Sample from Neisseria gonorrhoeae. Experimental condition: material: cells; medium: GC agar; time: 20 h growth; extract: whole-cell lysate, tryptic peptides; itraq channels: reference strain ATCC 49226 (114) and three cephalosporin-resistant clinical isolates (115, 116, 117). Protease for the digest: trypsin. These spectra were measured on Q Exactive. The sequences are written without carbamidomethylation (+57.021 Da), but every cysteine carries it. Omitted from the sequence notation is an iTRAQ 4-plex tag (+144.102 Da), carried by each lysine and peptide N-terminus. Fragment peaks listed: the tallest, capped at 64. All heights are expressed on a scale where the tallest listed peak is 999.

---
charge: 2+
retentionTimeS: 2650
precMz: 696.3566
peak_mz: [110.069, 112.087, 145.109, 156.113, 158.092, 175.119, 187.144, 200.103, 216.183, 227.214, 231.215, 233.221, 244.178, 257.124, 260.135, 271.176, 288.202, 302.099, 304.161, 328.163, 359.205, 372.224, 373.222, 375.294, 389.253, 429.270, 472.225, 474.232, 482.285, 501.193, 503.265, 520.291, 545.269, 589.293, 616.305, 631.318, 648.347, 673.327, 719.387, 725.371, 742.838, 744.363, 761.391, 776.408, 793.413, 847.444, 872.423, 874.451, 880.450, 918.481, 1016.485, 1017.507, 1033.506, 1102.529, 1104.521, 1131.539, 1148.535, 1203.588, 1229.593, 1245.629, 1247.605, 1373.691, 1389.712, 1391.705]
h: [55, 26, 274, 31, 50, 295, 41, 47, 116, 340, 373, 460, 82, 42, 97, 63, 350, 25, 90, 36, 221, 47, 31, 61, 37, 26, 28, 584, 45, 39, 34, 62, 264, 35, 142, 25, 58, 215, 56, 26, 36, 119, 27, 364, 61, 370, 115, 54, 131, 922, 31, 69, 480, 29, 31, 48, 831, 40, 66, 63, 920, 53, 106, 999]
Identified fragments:
  112.087 R-NH3 immonium
  145.109 tag ion
  158.092 y1-NH3
  175.119 y1
  200.103 AQ internal
  216.183 a1
  244.178 b1
  257.124 GAQ internal
  271.176 y2-NH3
  288.202 y2
  302.099 DDA internal
  328.163 AGAQ internal
  359.205 b2
  372.224 y3-NH3
  389.253 y3
  474.232 b3
  503.265 y4-NH3
  520.291 y4
  545.269 b4
  616.305 b5
  631.318 y5-NH3
  648.347 y5
  673.327 b6
  719.387 y6
  744.363 b7
  776.408 y7
  847.444 y8
  872.423 b8
  918.481 y9
  1016.485 y10-NH3
  1033.506 y10
  1148.535 y11
  1391.705 precursor
Top hit: VDDAAGAQMTLR
Reliability: confident
Modifications: only the fixed ones
Calculated monoisotopic mass: 1390.6996 Da
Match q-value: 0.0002
Likely co-fragmented peptide: DLHSGAYVDIR (2+), giving b2 373.222, b6 725.371, y8 880.450, y9 1017.507, b9 1102.529